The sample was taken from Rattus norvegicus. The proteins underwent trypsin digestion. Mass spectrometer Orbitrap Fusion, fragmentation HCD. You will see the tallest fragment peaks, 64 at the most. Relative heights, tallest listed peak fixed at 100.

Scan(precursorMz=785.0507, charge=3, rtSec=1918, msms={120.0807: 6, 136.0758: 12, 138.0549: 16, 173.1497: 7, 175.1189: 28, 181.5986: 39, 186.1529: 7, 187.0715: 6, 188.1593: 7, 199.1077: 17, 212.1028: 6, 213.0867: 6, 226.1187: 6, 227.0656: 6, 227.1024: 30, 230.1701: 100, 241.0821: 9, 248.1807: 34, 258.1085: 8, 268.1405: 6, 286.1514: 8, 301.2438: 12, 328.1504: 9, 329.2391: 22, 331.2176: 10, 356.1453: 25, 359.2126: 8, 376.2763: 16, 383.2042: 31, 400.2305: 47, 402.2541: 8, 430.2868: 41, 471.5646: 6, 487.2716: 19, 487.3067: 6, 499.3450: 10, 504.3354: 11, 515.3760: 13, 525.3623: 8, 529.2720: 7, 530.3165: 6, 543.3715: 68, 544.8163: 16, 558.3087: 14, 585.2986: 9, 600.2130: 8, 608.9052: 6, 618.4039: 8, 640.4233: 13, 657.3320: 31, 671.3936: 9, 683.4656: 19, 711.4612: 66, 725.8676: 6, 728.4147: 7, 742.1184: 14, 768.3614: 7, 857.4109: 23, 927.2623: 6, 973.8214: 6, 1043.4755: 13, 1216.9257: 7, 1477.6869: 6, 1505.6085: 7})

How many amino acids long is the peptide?
20 residues.

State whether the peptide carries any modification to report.
Yep: a TMT 6/10/11-plex tag on the N-terminus.

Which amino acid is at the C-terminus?
Arginine, written R.

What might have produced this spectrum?
[TMT6plex]-VTLPAPEEEDGEAEGAEPQR
Match confidence: confident

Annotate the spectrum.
{"230.17": "cleaved tag", "543.37": "b3", "711.46": "b5", "400.23": "y3", "430.29": "b2", "383.20": "y3-NH3", "657.33": "y6", "227.10": "internal PE", "175.12": "y1", "356.15": "internal PEE", "857.41": "y8", "329.24": "b1", "683.47": "a5", "199.11": "internal PE-CO", "640.42": "b4", "1043.48": "y10", "515.38": "a3", "301.24": "a1", "525.36": "b3-H2O", "286.15": "y2-NH3", "258.11": "internal GEA", "600.21": "internal PEEED", "768.36": "y7-H2O", "529.27": "y4", "187.07": "internal GE", "226.12": "internal PQ"}

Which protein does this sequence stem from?
Short transient receptor potential channel 3 (Trpc3, Q9JMI9), residues 14 to 33.